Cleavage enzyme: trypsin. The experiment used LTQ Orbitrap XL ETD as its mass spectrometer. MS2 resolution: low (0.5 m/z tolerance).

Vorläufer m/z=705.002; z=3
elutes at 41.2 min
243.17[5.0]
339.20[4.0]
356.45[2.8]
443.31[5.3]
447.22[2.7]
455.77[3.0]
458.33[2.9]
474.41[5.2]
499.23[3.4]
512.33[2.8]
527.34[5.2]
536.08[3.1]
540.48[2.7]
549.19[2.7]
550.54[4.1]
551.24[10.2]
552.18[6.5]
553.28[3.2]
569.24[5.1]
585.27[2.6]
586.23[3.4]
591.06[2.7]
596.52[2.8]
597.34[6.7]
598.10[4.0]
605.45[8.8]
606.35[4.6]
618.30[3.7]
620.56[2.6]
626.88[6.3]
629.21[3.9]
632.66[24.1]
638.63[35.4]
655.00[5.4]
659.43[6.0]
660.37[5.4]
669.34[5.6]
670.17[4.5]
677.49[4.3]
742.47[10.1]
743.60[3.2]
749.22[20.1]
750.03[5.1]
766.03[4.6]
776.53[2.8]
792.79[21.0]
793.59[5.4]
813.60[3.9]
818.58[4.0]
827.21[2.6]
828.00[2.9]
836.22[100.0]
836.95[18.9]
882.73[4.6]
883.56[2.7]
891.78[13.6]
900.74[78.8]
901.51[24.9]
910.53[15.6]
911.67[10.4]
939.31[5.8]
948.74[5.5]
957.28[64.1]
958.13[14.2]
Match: AEIESSTSDYDIEKLQER
Match probability: 90%
Molecular formula: C88H141N23O37
Matched intensity: 53%
Cleavages seen: 7 of 17
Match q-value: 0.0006
Observed mass: 2111.984 Da
Order taken from the database: A1-E2, T7-S8, Y10-R18
Annotated peaks:
597.34  y9++
655.00  y10++
749.22  y12++
792.79  y13++
836.22  y14++
900.74  y15++
957.28  y16++
638.63  y16+++
443.31  b4
527.34  y4-H2O
891.78  y15-H2O++ or y15-NH3++